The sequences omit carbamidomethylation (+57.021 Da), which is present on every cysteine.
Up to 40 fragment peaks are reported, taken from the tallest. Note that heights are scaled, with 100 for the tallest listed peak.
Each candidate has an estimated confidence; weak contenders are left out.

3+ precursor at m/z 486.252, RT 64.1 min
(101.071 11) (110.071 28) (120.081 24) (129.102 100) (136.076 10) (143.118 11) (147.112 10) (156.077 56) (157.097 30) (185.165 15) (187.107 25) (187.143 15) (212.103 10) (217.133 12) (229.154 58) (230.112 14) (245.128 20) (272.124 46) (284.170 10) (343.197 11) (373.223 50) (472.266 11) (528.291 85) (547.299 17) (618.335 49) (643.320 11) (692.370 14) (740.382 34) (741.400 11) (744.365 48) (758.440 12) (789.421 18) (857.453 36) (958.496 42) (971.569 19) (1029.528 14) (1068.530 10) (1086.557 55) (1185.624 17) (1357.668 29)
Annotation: y1 at 156.077, y2 at 284.170, y4 at 528.291, y5 at 643.320, y6 at 744.365, y7 at 857.453, y8 at 958.496, y9 at 1029.528, y10 at 1086.557, y11 at 1185.624, y13 at 1357.668, b2 at 157.097, b3 at 272.124, a2 at 129.102, GAT-18 internal at 212.103, PF-28 internal at 217.133, GAT internal at 230.112, PF internal at 245.128, GATI internal at 343.197, PFK internal at 373.223, immonium H at 110.071, immonium F at 120.081
Interpretation: VGDVGATITDPFKH, probability 99%
Calculated mass: 1455.7358 Da
Intensity explained: 68%
Backbone bonds with an ion: 12 of 13
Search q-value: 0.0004
From protein: Destrin (Dstn, Q9R0P5)
Protein's organism: Mus musculus
Measured neutral mass: 1455.734 Da
Order not fixed by the main ion series: P11-F12

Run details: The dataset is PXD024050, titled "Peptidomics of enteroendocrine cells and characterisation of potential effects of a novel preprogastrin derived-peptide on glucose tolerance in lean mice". Taxon: Mus musculus. Keep in mind that nobody digested this sample with a protease before measuring it. The mass spectrometer used for acquisition was Q Exactive.